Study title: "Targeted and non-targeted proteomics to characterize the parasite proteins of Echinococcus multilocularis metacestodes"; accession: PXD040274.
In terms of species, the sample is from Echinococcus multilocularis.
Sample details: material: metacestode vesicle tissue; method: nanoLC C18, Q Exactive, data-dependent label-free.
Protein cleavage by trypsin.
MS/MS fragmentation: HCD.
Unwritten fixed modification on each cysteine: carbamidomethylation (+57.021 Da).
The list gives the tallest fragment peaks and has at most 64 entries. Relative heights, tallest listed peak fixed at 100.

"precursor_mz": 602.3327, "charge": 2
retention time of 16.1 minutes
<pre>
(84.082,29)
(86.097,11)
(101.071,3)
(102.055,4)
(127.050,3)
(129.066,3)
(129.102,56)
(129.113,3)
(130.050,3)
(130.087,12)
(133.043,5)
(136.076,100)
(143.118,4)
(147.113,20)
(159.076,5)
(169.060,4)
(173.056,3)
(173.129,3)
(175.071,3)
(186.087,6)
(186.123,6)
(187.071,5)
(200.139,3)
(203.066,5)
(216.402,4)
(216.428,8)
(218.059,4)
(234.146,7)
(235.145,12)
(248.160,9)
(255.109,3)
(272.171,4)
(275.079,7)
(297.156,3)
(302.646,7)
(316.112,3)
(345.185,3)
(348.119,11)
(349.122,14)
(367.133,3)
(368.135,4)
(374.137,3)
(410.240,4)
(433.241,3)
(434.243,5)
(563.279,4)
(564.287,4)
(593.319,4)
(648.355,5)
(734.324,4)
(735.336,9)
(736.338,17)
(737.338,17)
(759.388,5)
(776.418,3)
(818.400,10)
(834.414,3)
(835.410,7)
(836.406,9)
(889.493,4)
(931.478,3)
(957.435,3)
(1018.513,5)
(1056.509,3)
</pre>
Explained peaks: {"147.113": "y_1", "248.160": "y_2", "648.355": "y_6", "776.418": "y_7", "889.493": "y_8", "187.071": "b_2", "129.102": "y_1-H2O", "130.087": "y_1-NH3", "759.388": "y_7-NH3", "169.060": "b_2-H2O", "297.156": "b_3-H2O", "410.240": "b_4-H2O", "102.055": "a_1", "159.076": "a_2", "84.082": "imm(K-NH3)", "86.097": "imm(L/I)", "101.071": "imm(Q)"}
Peptide: EGKLQGTIETK
Confidence in the match: 99%
Mods: none
Precursor mass error: +0.1 ppm
Share of listed intensity explained: 34%
Organism: Echinococcus multilocularis
Precursor neutral mass: 1202.651 Da
Order taken from the database: E1-G2, G6-E9